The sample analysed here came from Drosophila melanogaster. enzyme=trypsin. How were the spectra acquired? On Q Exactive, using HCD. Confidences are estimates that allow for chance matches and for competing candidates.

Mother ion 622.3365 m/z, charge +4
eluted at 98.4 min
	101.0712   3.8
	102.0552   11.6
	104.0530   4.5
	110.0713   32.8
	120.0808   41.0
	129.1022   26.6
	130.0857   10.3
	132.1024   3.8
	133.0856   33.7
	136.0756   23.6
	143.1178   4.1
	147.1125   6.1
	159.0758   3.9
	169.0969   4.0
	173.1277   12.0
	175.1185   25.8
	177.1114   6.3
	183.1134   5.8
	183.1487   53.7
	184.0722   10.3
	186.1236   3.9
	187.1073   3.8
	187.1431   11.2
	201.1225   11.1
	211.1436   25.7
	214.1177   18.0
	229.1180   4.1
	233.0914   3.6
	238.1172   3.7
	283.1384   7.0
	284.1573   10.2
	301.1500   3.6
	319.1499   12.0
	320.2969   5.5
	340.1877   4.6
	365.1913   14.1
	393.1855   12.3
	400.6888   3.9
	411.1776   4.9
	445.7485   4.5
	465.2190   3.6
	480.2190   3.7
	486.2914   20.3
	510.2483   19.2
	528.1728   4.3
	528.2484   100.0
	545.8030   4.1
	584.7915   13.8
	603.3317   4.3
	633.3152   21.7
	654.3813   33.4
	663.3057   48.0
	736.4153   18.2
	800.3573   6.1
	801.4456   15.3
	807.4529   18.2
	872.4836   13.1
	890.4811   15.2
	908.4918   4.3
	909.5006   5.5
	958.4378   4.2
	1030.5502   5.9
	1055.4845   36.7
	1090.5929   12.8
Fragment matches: {"y1": 175.12, "y5": 663.31, "y6": 800.36, "y6 2+": 400.69, "y8": 958.44, "y9": 1055.48, "y9 2+": 528.25, "y10 2+": 584.79, "y11 2+": 633.32, "b4": 411.18, "b5": 510.25, "b7": 736.42, "b8": 807.45, "b9": 908.49, "b9-H2O": 890.48, "b9-H2O 2+": 445.75, "b11-H2O": 1090.59, "b11-H2O 2+": 545.80, "int SA": 159.08, "int LS-CO": 173.13, "int LS-H2O": 183.11, "int IP-CO": 183.15, "int LS": 201.12, "int IP": 211.14, "int PSAH": 393.19, "immonium E": 102.06, "immonium M": 104.05, "immonium H": 110.07, "immonium F": 120.08}
Call: MAAHVLLATLSIPLPSAHPEFDR
Chance of being right: 99%
Close rivals: -
Elemental formula: C113H180N30O31S; Mass error: +0.7 ppm; Bonds covered: 12 of 22; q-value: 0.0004